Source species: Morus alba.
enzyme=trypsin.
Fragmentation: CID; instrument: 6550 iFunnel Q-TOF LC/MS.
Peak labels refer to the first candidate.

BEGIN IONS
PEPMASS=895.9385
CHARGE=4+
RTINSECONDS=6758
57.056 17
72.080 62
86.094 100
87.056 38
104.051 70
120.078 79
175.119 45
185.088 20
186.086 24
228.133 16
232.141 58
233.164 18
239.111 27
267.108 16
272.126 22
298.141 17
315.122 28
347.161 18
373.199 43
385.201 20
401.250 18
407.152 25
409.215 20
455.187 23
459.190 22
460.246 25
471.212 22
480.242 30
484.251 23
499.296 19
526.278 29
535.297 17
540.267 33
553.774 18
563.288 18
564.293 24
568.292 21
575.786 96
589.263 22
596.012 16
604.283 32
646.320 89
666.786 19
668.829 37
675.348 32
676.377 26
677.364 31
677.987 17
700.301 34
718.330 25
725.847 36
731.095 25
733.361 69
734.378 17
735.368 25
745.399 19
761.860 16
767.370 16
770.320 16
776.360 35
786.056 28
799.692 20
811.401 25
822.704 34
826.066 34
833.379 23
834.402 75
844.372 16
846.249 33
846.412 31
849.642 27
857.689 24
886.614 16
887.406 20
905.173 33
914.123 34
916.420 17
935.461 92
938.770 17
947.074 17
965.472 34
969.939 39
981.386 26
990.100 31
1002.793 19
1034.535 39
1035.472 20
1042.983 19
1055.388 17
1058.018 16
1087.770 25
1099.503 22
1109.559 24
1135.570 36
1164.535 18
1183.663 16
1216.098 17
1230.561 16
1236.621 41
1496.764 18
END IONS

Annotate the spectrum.
175.119  y1
232.141  y2
347.161  y3
460.246  y4
646.320  y5
733.361  y6
834.402  y7
935.461  y8
1034.535  y9
1135.570  y10
568.292  y10++
1236.621  y11
675.348  y12++
1496.764  y13
1216.098  y22++
239.111  b2
563.288  b6
676.377  b7
965.472  b10
540.267  b11++
575.786  b12++
725.847  b15++
776.360  b16++
833.379  b17++
1042.983  b21++
745.399  b8-H2O
373.199  b8-H2O++
767.370  b16-H2O++
1164.535  b23-NH3++
535.297  a6
186.086  internal-AN
72.080  immonium V
86.094  immonium L/I
87.056  immonium N
104.051  immonium M
120.078  immonium F

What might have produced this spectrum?
HTGPGLLSMANAGQDTNGSQFFITTVTTSWLDGR (secure, 99%)

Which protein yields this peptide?
Peptidyl-prolyl cis-trans isomerase (L484_022005, W9RP45, Morus notabilis), residues 130 to 163.

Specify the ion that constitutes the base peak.
The signal at m/z 86.094 is annotated immonium L/I: the immonium ion of leucine or isoleucine.